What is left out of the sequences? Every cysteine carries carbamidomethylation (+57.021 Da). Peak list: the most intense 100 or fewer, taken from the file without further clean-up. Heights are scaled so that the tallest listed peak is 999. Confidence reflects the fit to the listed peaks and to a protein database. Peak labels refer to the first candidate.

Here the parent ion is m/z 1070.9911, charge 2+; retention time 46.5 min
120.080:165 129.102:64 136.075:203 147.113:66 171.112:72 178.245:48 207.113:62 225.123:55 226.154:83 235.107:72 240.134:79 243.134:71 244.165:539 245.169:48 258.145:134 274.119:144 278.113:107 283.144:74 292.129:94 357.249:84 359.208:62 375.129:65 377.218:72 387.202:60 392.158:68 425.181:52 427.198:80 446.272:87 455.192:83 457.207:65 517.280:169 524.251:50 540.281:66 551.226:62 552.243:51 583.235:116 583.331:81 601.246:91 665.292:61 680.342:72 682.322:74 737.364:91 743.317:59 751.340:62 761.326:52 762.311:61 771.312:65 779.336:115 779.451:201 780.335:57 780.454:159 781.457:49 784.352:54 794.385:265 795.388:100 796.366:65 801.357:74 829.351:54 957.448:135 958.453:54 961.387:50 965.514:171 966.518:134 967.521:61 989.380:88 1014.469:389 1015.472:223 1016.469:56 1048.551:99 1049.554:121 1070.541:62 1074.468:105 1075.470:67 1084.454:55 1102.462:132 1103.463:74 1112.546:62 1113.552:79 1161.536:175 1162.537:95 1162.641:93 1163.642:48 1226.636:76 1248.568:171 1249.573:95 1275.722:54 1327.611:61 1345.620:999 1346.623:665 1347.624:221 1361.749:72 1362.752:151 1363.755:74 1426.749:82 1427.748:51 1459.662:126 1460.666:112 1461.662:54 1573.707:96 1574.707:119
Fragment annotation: 120.080 -> F immonium, 129.102 -> y1-18, 136.075 -> Y immonium, 147.113 -> y1, 171.112 -> b2, 207.113 -> internal-SF-28, 226.154 -> y2-18, 235.107 -> internal-SF, 240.134 -> b3-18, 244.165 -> y2, 245.169 -> y2 M+1, 258.145 -> b3, 274.119 -> internal-GSF-18, 278.113 -> internal-YN, 292.129 -> internal-GSF, 357.249 -> y3, 387.202 -> b4-18, 392.158 -> internal-YNN, 425.181 -> internal-FYN, 455.192 -> internal-GSFY, 517.280 -> y4, 552.243 -> internal-PSFGY, 665.292 -> b6-17, 680.342 -> y5, 682.322 -> b6, 737.364 -> y6, 779.336 -> b7-17, 780.335 -> b7-17 M+1, 794.385 -> y7, 795.388 -> y7 M+1, 796.366 -> b7, 957.448 -> y8, 958.453 -> y8 M+1, 1014.469 -> y9, 1015.472 -> y9 M+1, 1016.469 -> y9 M+2, 1161.536 -> y10, 1162.537 -> y10 M+1, 1248.568 -> y11, 1249.573 -> y11 M+1, 1327.611 -> y12-18, 1345.620 -> y12, 1346.623 -> y12 M+1, 1347.624 -> y12 M+2, 1459.662 -> y13, 1460.666 -> y13 M+1, 1461.662 -> y13 M+2, 1573.707 -> y14, 1574.707 -> y14 M+1
Sequence: IGSFYNNPSFGYGGYCLPK
Confidence in the match: confident, 99%
Theoretical neutral mass: 2139.9724 Da
Error: -2.2 ppm
Bond coverage: 16 of 18
Residues the ladder does not order: I1-G2, F4-Y5

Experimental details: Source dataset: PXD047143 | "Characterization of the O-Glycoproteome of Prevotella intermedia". The sample was prepared from Prevotella intermedia ATCC 25611 = DSM 20706. Sample details: strain: ATCC 25611. Digestion was done with trypsin. Instrument of acquisition: Orbitrap Fusion Lumos.